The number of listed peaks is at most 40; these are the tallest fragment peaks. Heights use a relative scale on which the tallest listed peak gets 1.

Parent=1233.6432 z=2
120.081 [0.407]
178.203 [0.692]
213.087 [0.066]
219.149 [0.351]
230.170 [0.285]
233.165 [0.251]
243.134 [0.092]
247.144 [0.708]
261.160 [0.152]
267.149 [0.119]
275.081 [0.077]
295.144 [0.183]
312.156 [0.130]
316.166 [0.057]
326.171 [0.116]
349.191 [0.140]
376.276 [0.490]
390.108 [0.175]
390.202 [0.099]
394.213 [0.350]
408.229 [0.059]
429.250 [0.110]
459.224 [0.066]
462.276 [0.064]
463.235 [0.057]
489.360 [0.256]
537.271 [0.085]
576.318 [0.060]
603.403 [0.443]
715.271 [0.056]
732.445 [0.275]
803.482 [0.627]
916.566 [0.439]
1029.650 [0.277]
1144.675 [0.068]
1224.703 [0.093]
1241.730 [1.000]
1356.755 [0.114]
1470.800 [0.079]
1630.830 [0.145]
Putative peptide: VFFIESIC(cam)NDPDIIAENIK(tmt) - near certain
Mods: carbamidomethylation on C8 and a TMT 6/10/11-plex tag on K19
Elemental formula: C109[13C]4H177N24[15N]O34S
Theoretical neutral mass: 2465.2715 Da
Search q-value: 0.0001
Protein: 6-phosphofructo-2-kinase/fructose-2,6-bisphosphatase 1 (Pfkfb1, P70266)
Protein positions: 154-172
Precursor neutral mass: 2465.272 Da
Residues whose order the peaks leave open: V1-F2, I4-I7
Peak annotations:
120.081 [0.407] imm. F
178.203 [0.692] none
213.087 [0.066] int DP
219.149 [0.351] a2
230.170 [0.285] intact tag
233.165 [0.251] int FI-CO
243.134 [0.092] int IE
247.144 [0.708] b2
261.160 [0.152] int FI
267.149 [0.119] int FF-CO
275.081 [0.077] int C(cam)N
295.144 [0.183] int FF
312.156 [0.130] none
316.166 [0.057] none
326.171 [0.116] int PDI
349.191 [0.140] none
376.276 [0.490] y1
390.108 [0.175] int C(cam)ND
390.202 [0.099] int FIE
394.213 [0.350] b3
408.229 [0.059] int FFI
429.250 [0.110] none
459.224 [0.066] none
462.276 [0.064] none
463.235 [0.057] none
489.360 [0.256] y2
537.271 [0.085] int FFIE
576.318 [0.060] none
603.403 [0.443] y3
715.271 [0.056] none
732.445 [0.275] y4
803.482 [0.627] y5
916.566 [0.439] y6
1029.650 [0.277] y7
1144.675 [0.068] y8
1224.703 [0.093] y9-NH3
1241.730 [1.000] y9
1356.755 [0.114] y10
1470.800 [0.079] y11
1630.830 [0.145] y12

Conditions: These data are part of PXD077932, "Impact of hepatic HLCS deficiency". Biological source: Mus musculus. Sample conditions: run type: fraction series; material: liver; genotype: Hlcs floxed; time: 24 h fasted; tmt mix: eGFP-injected control and iCre-injected Hlcs liver knockout; fraction: 2. Enzyme: trypsin. Which instrument and fragmentation? Orbitrap Fusion Lumos and HCD.